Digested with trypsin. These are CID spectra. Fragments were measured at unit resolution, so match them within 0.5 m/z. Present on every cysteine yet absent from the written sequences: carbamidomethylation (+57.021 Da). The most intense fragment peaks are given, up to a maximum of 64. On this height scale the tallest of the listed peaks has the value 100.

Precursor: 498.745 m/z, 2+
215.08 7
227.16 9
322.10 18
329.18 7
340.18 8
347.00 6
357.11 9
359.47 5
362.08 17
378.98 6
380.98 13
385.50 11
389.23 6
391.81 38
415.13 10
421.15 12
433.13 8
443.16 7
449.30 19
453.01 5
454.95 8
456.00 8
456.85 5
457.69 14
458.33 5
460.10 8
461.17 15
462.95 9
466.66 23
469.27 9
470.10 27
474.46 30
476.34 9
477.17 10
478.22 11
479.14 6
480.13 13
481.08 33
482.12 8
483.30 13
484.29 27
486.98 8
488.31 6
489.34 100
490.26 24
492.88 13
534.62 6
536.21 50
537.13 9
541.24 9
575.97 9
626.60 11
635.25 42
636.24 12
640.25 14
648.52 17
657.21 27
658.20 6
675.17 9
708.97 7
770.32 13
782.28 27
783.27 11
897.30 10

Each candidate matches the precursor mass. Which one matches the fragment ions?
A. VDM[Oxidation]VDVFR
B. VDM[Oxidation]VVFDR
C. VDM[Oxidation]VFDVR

Answer: A

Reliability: 99%
Fragment annotation:
322.10	y2
421.15	y3
536.21	y4
635.25	y5
782.28	y6
391.81	y6 2+
897.30	y7
449.30	y7 2+
215.08	b2
362.08	b3
461.17	b4
675.17	b6
443.16	b4-H2O
657.21	b6-H2O
433.13	a4
489.34	prec-H2O 2+
537.13	y4 M+1
636.24	y5 M+1
658.20	b6-H2O M+1
783.27	y6 M+1